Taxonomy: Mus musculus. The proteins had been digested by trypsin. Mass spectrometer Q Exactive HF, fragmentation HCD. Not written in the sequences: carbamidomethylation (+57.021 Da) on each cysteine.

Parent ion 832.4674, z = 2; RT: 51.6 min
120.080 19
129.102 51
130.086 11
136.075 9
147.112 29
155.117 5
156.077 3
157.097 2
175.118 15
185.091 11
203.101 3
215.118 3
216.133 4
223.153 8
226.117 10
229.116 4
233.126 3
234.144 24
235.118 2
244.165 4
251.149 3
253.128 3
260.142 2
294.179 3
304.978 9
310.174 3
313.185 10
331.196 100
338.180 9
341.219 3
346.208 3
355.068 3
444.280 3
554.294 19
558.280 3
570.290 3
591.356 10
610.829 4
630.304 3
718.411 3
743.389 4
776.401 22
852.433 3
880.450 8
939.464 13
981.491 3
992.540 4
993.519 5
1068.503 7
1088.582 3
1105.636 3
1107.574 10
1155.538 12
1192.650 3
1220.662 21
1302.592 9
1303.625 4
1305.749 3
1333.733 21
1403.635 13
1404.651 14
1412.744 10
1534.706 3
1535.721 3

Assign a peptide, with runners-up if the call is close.
LDSGKELHINLIPSK
Match probability: 0.99
Alternatives: -

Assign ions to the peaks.
y1-H2O at 129.10 | y1-NH3 at 130.09 | y1 at 147.11 | internal PS-CO at 157.10 | internal PS at 185.09 | y2-H2O at 216.13 | internal LH-CO at 223.15 | b2 at 229.12 | y2 at 234.14 | internal LH at 251.15 | y3-H2O at 313.19 | y3 at 331.20 | internal INL at 341.22 | y4 at 444.28 | b10++ at 554.29 | b11++ at 610.83 | b6 at 630.30 | y13++ at 718.41 | b7 at 743.39 | b8 at 880.45 | b9 at 993.52 | b10 at 1107.57 | b11 at 1220.66 | a12 at 1305.75 | b12 at 1333.73

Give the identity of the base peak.
For m/z 331.196, the assignment is y3: the last 3 residues (PSK), charge 1+.

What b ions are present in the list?
b2, b6, b7, b8, b9, b10, b11 and b12.

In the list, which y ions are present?
y1, y2, y3, y4 and y13.